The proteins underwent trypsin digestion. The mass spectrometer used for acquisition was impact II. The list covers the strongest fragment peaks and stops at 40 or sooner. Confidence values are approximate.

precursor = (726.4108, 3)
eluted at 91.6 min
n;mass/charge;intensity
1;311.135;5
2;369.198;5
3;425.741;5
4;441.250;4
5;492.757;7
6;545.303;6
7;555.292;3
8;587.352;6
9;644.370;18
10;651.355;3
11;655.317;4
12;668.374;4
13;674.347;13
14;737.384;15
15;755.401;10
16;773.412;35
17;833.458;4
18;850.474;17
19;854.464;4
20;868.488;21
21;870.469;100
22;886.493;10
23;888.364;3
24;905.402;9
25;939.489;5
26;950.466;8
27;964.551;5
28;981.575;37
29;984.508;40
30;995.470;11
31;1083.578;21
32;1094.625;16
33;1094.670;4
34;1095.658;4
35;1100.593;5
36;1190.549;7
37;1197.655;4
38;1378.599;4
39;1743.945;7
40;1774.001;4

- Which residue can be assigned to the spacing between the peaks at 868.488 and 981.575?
  The gap is 113.087, which matches leucine or isoleucine (L/I), residue mass 113.084.

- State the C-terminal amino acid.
  Arginine, symbol R.

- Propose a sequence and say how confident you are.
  {"QAQLNLSILLVNPEGPTLTR": "99%"}

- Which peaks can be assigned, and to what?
  b3-NH3 at 311.135, b4 at 441.250, y9++ at 492.757, b5 at 555.292, y5 at 587.352, y6 at 644.370, b6-NH3 at 651.355, b6 at 668.374, b7-H2O at 737.384, b7 at 755.401, y7 at 773.412, b8-H2O at 850.474, b8 at 868.488, y8 at 870.469, b9-NH3 at 964.551, b9 at 981.575, y9 at 984.508, y10 at 1083.578, b10 at 1094.670
Probable second peptide in the scan: VVNDDFSQVADVLVEDGVVR (3+), giving y5 at 545.303, y6 at 674.347, y8 at 886.493, b8 at 905.402, y10 at 1100.593